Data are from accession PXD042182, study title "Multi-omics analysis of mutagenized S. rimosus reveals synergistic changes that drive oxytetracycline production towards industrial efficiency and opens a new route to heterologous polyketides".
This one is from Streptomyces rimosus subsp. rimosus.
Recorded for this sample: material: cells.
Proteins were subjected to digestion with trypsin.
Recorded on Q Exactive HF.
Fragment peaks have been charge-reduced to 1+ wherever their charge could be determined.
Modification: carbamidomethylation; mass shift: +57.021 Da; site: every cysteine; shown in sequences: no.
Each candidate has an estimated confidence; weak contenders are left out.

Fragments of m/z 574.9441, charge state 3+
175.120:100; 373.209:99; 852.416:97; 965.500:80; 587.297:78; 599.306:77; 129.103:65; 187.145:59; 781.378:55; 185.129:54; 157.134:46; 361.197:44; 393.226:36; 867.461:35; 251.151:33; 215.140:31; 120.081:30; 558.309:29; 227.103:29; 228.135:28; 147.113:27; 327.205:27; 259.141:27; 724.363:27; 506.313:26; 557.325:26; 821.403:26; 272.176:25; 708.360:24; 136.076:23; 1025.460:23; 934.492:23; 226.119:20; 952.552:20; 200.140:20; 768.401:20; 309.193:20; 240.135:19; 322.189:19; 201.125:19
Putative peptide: HLAALSDSDDVPEPEK
Confidence in the match: firm, 99%
Competing matches: none in contention
Mods: none
Chemical formula: C73H115N19O29
Precursor error: -0.2 ppm
Bond coverage: 8 of 15
From protein: Thioredoxin reductase (trxB1, A0ABY3Z495)
Location: 305-320
Species: Streptomyces rimosus
Observed mass: 1721.810 Da
Order not fixed by the main ion series: H1-L2, S6-D10, P12-E13, P14-E15
Fragment matches:
129.10: y1-H2O
147.11: y1
251.15: b2
322.19: b3
373.21: y3
393.23: b4
506.31: b5
599.31: y5
1025.46: b10